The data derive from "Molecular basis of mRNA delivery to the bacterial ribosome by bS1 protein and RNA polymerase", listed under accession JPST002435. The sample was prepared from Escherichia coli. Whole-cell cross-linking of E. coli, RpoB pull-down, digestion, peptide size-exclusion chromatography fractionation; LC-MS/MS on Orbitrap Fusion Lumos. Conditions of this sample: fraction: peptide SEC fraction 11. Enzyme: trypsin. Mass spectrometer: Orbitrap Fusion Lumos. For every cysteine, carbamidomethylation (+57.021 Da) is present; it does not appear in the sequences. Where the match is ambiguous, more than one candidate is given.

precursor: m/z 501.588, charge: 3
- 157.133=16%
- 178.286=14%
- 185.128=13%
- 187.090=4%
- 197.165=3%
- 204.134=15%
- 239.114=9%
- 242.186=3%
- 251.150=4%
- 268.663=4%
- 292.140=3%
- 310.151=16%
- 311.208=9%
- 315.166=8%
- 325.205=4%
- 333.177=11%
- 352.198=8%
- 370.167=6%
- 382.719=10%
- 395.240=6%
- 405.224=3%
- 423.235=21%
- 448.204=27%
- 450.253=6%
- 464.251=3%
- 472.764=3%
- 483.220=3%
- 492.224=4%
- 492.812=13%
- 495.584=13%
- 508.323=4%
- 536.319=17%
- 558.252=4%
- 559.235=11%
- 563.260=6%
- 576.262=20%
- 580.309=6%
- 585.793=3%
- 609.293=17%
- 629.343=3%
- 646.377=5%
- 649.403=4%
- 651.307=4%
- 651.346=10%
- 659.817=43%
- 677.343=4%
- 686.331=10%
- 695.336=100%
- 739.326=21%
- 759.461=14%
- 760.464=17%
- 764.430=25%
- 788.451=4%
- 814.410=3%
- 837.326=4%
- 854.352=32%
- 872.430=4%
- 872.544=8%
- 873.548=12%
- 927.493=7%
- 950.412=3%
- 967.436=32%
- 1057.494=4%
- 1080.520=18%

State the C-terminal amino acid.
K = lysine.

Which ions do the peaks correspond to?
* 204.134 = y2
* 333.177 = y3
* 448.204 = y4
* 576.262 = y5
* 739.326 = y6
* 370.167 = y6(2+)
* 854.352 = y7
* 967.436 = y8
* 1080.520 = y9
* 609.293 = y10(2+)
* 659.817 = y11(2+)
* 695.336 = y12(2+)
* 185.128 = b2
* 423.235 = b4
* 536.319 = b5
* 268.663 = b5(2+)
* 649.403 = b6
* 325.205 = b6(2+)
* 764.430 = b7
* 382.719 = b7(2+)
* 927.493 = b8
* 464.251 = b8(2+)
* 585.793 = b10(2+)
* 315.166 = y3-H2O
* 558.252 = y5-H2O
* 559.235 = y5-NH3
* 837.326 = y7-NH3
* 950.412 = y8-NH3
* 651.307 = y11-NH3(2+)
* 686.331 = y12-H2O(2+)
* 405.224 = b4-H2O
* 157.133 = a2
* 395.240 = a4
* 508.323 = a5
* 495.584 = parent-H2O(3+)
* 239.114 = internal TH
* 251.150 = internal HI
* 292.140 = internal ATH-H2O
* 310.151 = internal ATH
* 352.198 = internal THI

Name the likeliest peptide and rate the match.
{"IATHILDYQDEGK": "99%"}

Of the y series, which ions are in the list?
y2, y3, y4, y5, y6, y7, y8, y9, y10, y11 and y12.

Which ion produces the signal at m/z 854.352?
The signal at m/z 854.352 corresponds to y7, namely the last 7 residues (DYQDEGK), charge 1+.

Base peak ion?
m/z 695.336 = y12(2+); the last 12 residues (ATHILDYQDEGK), charge 2+.

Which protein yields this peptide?
Energy-dependent translational throttle protein EttA (ettA, P0A9W4), residues 507 to 519.